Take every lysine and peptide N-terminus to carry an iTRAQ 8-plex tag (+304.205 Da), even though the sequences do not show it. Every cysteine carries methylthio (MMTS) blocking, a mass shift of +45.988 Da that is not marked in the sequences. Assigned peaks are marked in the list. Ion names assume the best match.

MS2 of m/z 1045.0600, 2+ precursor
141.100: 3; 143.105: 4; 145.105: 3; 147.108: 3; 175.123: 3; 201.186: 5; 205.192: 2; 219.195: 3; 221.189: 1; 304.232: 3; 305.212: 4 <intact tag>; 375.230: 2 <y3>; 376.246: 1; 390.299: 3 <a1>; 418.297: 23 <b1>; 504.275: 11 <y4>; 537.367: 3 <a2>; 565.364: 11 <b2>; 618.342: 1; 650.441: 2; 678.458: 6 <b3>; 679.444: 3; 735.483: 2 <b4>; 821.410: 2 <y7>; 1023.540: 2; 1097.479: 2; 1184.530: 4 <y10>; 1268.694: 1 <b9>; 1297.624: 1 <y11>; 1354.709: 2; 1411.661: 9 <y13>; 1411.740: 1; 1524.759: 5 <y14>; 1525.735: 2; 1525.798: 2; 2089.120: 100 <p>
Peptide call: LFIGGLSFETTDESLR [99%]
PTMs: only the fixed ones; Monoisotopic mass: 2088.1046 Da; Error: +0.4 ppm; Explained intensity: 81%; Bonds covered: 9 of 15; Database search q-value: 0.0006; Observed mass: 2088.105 Da

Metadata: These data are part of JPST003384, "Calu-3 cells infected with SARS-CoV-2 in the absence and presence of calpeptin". Taxon: Homo sapiens. The peptides result from digestion with trypsin. Instrument for these spectra: TripleTOF 5600.